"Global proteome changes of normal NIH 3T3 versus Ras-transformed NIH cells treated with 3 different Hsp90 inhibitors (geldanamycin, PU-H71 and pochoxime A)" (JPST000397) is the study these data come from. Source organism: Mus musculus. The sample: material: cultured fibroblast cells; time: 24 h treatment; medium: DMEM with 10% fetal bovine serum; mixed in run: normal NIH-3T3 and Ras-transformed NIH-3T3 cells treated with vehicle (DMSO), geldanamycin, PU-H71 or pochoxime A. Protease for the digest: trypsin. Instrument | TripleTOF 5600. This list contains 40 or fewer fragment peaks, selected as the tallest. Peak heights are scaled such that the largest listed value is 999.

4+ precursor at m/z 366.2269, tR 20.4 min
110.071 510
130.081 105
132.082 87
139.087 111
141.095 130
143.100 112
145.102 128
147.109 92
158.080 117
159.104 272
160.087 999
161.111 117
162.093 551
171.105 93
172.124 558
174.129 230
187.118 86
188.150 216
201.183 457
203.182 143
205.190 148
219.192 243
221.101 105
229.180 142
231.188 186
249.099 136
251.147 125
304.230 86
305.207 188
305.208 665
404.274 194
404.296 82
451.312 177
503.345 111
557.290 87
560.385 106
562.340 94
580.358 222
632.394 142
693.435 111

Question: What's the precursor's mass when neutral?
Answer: 1460.878 Da; that is (m/z − 1.00728) times 4.

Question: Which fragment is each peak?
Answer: 451.312 y(1) +K[+304.2054]; 580.358 y(2) +E; 693.435 y(3) +L; 404.274 b(1) +[+304.2054]-V; 503.345 b(2) +V; 632.394 b(3) +E; 562.340 y(2)-H2O; 110.071 Imm-H; 305.208 whole tag

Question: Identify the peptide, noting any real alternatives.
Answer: [+304.2054]-VVEHLEK[+304.2054] [0.99]